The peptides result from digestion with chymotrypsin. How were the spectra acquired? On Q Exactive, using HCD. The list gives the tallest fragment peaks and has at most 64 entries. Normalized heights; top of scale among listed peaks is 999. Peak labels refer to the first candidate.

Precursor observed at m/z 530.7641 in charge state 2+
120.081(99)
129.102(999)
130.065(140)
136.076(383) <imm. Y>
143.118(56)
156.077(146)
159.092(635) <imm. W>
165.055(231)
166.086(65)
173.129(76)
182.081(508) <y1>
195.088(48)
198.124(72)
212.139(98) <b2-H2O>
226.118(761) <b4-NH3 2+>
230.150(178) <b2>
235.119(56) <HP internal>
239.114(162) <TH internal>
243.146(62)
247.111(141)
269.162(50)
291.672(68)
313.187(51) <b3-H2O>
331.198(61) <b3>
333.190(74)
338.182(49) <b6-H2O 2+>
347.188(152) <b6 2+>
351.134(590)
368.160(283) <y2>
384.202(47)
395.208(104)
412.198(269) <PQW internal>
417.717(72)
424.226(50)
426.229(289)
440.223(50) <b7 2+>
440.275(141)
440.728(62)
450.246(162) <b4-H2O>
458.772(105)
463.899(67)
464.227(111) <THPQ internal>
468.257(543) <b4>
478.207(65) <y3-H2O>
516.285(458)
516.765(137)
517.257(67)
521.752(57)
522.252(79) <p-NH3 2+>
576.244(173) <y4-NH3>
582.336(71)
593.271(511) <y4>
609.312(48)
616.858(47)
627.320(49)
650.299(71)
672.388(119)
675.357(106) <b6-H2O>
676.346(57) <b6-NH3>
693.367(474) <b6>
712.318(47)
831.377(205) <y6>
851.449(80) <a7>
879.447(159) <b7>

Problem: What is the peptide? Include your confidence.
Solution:
1. TKTHPQWY (near certain)

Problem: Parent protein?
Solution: Very-long-chain enoyl-CoA reductase (TECR, Q9NZ01), residues 37 to 44.

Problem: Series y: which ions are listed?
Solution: y1, y2, y4 and y6.

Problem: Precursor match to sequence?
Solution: By calculation the m/z is 530.7642, which means an error of -0.1 ppm.

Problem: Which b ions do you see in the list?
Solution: b2, b3, b4, b6 and b7.